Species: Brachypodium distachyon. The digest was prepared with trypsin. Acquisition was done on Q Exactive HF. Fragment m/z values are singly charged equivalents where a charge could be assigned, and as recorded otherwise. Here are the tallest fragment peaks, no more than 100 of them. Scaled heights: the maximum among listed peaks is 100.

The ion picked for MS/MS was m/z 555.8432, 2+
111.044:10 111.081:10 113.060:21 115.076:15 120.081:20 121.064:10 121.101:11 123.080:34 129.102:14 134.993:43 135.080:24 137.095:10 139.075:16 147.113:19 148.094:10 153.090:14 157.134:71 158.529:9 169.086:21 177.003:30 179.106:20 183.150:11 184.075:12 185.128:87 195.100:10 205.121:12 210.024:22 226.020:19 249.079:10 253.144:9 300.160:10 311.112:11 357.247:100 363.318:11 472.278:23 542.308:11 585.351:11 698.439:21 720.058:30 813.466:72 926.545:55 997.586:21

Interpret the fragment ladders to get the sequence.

With m/z 555.8432 and charge 2+, the precursor has a neutral mass of 1109.672 Da.

y series, reading in from the C-terminus, initial value water plus a proton (19.018):
y1 147.113: +128.095 = K
y3 357.247: +210.134 = a gap that fits L/I + P (order open)
y4 472.278: +115.031 = D
y5 585.351: +113.073 = L/I
y6 698.439: +113.088 = L/I
y7 813.466: +115.027 = D
y8 926.545: +113.079 = L/I
y9 997.586: +71.041 = A
Interval from the last y ion to the full peptide (MH+): 113.09 = L/I

That gives LALDLLD[210.134 Da]K; these steps do not settle the rest. L is written for L/I.

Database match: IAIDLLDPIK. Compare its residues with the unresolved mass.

PI weighs 210.137, for the gap of 210.134.
Its calculated mass is 1109.670 Da, and the precursor gives 1109.672.

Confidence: 0.99
Peak labels: {"357.247": "y3", "185.128": "b2", "813.466": "y7", "157.134": "a2", "926.545": "y8", "472.278": "y4", "698.439": "y6", "997.586": "y9", "147.113": "y1", "129.102": "y1-H2O", "585.351": "y5"}